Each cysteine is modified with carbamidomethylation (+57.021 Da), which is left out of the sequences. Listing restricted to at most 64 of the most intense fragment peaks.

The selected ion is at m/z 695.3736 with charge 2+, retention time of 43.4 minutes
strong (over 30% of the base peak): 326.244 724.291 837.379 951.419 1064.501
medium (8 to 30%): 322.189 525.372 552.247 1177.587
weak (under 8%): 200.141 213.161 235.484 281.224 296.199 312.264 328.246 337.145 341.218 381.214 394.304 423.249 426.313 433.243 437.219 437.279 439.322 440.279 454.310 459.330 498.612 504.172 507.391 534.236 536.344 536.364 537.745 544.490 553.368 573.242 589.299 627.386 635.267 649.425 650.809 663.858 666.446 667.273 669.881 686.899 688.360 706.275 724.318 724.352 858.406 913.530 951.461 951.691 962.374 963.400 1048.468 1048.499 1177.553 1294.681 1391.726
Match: VLLINLGDDDFR (0.99)
Calculated mass: 1388.7300 Da
Precursor error: +1.9 ppm
Explained intensity: 72%
Bond coverage: 9 of 11
Protein: Deoxyuridine 5'-triphosphate nucleotidohydrolase (dut, Q57BK5)
Residues: 104-115
Organism: Brucella abortus
Measured neutral mass: 1388.733 Da
Residues the ladder does not order: V1-L2, F11-R12
Fragment annotation:
213.161 b2
322.189 y2
326.244 b3
341.218 internal-LIN
437.219 y3
439.322 b4
534.236 y4-H2O
536.344 b5-NH3
552.247 y4
553.368 b5
589.299 y10++
649.425 b6-NH3
666.446 b6
667.273 y5
706.275 y6-H2O
724.291 y6
837.379 y7
951.419 y8
1064.501 y9
1177.587 y10

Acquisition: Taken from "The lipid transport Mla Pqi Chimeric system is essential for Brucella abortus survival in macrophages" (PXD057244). organism=Brucella abortus. Experimental condition: material: cell lysate; extract: Strep-tag affinity pull-down of MpcA (MagStrep XT beads). Digestion enzyme: trypsin. Data were collected on timsTOF Pro.